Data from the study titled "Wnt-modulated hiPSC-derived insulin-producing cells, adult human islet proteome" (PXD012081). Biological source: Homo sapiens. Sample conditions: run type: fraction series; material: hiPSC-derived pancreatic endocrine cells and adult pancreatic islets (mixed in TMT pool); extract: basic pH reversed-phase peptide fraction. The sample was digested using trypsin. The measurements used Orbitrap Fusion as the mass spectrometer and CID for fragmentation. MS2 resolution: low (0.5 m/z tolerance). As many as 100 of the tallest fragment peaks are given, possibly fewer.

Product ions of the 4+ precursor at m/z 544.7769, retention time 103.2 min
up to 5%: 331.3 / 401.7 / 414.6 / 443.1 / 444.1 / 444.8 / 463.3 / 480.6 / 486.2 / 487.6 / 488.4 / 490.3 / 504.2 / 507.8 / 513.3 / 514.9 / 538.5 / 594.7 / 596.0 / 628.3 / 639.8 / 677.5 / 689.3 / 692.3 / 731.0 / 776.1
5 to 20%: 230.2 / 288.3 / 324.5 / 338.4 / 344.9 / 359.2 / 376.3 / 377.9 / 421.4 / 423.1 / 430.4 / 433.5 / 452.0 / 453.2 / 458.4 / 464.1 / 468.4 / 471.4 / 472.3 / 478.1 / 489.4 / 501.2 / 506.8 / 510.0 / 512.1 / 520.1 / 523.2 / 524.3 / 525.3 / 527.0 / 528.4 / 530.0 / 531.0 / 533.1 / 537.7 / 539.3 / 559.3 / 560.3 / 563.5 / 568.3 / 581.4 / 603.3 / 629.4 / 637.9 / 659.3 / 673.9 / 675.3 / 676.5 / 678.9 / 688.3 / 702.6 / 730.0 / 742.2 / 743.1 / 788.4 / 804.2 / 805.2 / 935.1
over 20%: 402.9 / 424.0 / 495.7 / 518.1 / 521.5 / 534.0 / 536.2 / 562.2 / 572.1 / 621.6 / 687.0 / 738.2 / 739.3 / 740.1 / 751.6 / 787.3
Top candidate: [TMT6plex]-ATC[Carbamidomethyl]IEMVTSLAYTHHGR
Confidence in the match: 0.90
Modified residues: a TMT 6/10/11-plex tag on the N-terminus and carbamidomethylation on C3 | Chemical formula: C90[13C]4H151N26[15N]O28S2 | Calculated mass: 2175.0768 Da | Explained intensity: 29% | Bonds covered: 8 of 16 | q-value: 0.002 | From protein: 26S proteasome non-ATPase regulatory subunit 5 (PSMD5, Q16401) | Position in protein: 225-241 | Organism: Homo sapiens | Measured neutral mass: 2175.078 Da | Order not shown by the fragments: A1-C3, A11-R17
Fragment ions: y(7)^2 at 421.4; y(12)^3 at 458.4; y(8)^2 at 478.1; y(9)^2 at 521.5; b(3) at 562.2; b(8)^2 at 568.3; y(10)^2 at 572.1; y(11)^2 at 621.6; b(4) at 675.3; b(4) iso1 at 676.5; y(12)^2 at 687.0; y(13)^2 at 751.6